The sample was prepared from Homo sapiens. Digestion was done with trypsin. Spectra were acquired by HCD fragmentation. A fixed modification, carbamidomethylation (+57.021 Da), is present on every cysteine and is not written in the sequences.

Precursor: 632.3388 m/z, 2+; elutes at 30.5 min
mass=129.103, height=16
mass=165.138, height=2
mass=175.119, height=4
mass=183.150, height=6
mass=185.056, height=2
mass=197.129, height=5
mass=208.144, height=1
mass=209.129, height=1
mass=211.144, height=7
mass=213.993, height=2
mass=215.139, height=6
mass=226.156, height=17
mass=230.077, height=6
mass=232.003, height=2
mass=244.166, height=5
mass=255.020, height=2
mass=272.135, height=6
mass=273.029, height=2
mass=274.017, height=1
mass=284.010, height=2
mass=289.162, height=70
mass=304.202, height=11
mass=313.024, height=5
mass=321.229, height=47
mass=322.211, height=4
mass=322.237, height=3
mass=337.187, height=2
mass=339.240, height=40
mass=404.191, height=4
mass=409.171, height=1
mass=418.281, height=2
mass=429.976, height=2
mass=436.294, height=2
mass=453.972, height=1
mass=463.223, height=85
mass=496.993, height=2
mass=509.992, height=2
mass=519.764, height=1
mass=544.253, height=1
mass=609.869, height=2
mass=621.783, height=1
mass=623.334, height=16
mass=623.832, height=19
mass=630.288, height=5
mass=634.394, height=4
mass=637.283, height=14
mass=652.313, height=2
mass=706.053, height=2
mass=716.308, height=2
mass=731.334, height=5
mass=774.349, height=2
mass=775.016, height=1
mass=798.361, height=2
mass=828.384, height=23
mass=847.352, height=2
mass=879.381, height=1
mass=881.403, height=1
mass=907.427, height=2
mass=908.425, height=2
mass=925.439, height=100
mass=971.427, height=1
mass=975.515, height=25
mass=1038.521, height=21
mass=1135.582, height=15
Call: KPLPPTPEDNR (confident)
PTMs: none | Formula: C55H90N16O18 | Mass error: +0.9 ppm | From protein: Tyrosine-protein kinase ITK/TSK (ITK, Q08881) | Position in protein: 155-165 | Neutral mass: 1262.663 Da | Residues the ladder does not order: P7-E8
Fragment matches: 925.439 y8; 463.223 y8^2; 289.162 y2; 321.229 b3-H2O; 339.240 b3; 975.515 b9; 828.384 y7; 1038.521 y9; 623.832 p-NH3^2; 226.156 b2; 623.334 p-H2O^2; 1135.582 y10; 637.283 PPTPED internal; 211.144 PL internal; 183.150 PL-CO internal; 272.135 y2-NH3; 230.077 DN internal; 630.288 y5; 731.334 y6; 322.211 b3-NH3; 175.119 y1; 404.191 y3; 634.394 b6; 418.281 b4-H2O; 908.425 y8-H2O iso1; 436.294 b4; 907.427 y8-H2O; 208.144 b2-H2O; 519.764 y9^2; 209.129 b2-NH3